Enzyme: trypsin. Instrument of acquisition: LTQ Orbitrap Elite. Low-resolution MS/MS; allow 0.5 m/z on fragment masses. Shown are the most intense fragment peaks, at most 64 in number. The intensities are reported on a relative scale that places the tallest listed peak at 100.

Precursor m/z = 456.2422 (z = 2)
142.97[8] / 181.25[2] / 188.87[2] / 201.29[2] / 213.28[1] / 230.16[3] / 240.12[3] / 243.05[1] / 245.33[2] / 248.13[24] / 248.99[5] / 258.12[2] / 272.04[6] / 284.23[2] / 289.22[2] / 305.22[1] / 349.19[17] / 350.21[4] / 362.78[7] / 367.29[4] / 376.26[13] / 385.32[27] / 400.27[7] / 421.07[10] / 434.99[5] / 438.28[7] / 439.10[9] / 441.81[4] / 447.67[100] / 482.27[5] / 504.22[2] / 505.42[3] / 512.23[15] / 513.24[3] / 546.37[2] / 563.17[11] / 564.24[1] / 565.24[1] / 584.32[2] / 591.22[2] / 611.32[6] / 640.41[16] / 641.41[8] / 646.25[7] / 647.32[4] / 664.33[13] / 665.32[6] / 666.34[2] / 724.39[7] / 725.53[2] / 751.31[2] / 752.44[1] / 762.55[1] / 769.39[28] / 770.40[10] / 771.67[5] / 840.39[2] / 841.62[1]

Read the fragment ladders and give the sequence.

The neutral mass is 910.470 Da for the 2+ precursor at m/z 456.2422.

Starting from water plus a proton (19.018), the y series reads from the C-terminus:
y2 248.13: +229.11 = perhaps D + N, or K/Q + T (order unknown)
y3 349.19: +101.06 = T
y4 512.23: +163.04 = Y
y5 640.41: +128.18 = K/Q
y6 769.39: +128.98 = E
From the final y ion to the whole peptide (MH+): 142.09 = a mass that would fit A + A

b series read N-terminus first; origin at a proton (1.007):
b2 142.97: +141.96 = a mass that would fit A + A
b3 272.04: +129.07 = E
b4 400.27: +128.23 = K/Q
b5 563.17: +162.90 = Y
b6 664.33: +101.16 = T
From the last b ion up to MH+ less water: 229.14 = perhaps D + N, or K/Q + T (order unknown)

Together the steps give {141.96}E(K/Q)YT{229.11}, with each open stretch written as its mass.

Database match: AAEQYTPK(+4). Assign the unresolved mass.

- AA: calculated 142.074, observed 141.96
- PK(+4): calculated 229.173, observed 229.11
The peptide's calculated mass is 910.470 Da.

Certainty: high
Interpreted peaks:
- precursor-H2O^2, 447.67
- y6, 769.39
- y6^2, 385.32
- y2, 248.13
- y3, 349.19
- y5, 640.41
- y4, 512.23
- y6-H2O^2, 376.26
- b6, 664.33
- b5, 563.17
- y6 M+1, 770.40
- y7^2, 421.07
- y5 M+1, 641.41
- b2, 142.97
- b4, 400.27
- b6-H2O, 646.25
- b6 M+1, 665.32
- b3, 272.04
- y3 M+1, 350.21
- y4 M+1, 513.24
- y2-H2O, 230.16
- y6-H2O, 751.31
- b5 M+1, 564.24